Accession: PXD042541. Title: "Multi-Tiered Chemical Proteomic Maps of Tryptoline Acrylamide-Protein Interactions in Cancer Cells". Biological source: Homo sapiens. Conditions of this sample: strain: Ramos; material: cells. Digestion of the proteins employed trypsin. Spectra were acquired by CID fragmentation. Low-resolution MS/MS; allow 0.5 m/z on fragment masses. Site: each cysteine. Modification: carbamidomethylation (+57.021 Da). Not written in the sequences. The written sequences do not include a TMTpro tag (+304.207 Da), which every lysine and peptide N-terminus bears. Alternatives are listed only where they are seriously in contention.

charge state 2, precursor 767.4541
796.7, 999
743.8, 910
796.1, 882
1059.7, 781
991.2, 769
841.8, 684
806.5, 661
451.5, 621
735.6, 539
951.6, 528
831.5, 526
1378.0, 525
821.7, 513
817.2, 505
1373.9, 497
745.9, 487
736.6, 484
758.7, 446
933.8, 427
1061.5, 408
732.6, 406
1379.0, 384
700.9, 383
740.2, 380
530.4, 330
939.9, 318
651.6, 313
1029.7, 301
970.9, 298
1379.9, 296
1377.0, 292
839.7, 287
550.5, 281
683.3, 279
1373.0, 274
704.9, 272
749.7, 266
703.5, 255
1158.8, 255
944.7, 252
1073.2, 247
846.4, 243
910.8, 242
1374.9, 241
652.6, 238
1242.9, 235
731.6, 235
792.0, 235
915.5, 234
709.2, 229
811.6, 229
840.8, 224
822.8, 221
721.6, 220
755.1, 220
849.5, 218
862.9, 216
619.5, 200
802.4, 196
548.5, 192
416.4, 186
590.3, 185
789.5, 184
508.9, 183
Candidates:
- AENLVLSTNLR: highly likely
PTMs: only the fixed ones
Theoretical neutral mass: 1532.8847 Da
Error: +5.8 ppm
Bond coverage: 6 of 10
Protein match: Centromere protein F (CENPF, P49454)
Protein positions: 1444-1454
Species: Homo sapiens
Neutral mass: 1532.894 Da
What each peak is: 590.3 y5, 703.5 y6 +L, 802.4 y7 +V, 915.5 y8 +L, 1029.7 y9 +N, 1158.8 y10 +E, 619.5 b3 +AEN, 732.6 b4 +L, 831.5 b5 +V, 944.7 b6 +L, 758.7 precursor-H2O 2+